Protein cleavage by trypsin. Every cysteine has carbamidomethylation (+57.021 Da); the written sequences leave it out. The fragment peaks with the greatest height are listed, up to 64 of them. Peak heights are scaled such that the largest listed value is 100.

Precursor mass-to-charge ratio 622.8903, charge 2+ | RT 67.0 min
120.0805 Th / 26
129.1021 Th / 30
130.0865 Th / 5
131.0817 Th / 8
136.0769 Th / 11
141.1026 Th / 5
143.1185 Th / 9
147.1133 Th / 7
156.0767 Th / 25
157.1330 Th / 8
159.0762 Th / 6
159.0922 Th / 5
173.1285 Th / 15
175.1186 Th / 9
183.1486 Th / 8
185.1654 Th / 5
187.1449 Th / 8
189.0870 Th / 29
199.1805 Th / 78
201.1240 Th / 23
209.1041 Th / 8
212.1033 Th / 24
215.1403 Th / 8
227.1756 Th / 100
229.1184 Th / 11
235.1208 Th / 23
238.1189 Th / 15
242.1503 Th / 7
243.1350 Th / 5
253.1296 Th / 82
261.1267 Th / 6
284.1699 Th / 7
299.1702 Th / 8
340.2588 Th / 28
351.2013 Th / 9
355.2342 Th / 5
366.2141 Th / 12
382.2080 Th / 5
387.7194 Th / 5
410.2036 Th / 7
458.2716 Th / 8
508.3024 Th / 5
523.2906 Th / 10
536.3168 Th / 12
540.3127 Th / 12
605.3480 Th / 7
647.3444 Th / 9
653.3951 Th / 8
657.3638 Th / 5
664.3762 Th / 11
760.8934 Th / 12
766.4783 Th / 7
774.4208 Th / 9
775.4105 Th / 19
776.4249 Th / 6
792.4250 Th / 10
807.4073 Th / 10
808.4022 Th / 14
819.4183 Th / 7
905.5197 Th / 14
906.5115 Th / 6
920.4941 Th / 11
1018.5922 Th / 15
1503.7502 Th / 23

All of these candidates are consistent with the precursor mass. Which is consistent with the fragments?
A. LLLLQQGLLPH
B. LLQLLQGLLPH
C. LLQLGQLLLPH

It is A, LLLLQQGLLPH.

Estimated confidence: confident
Fragment matches: b2 (227.18), y2 (253.13), a2 (199.18), b3 (340.26), y1 (156.08), y2-18 (235.12), y7-17 (775.41), y9 (1018.59), y8 (905.52), y3 (366.21), y5 (536.32), y6 (664.38), y7 (792.43), y6-17 (647.34), internal QGL (299.17), b7 (766.48), internal LQ (242.15), internal LLQ (355.23)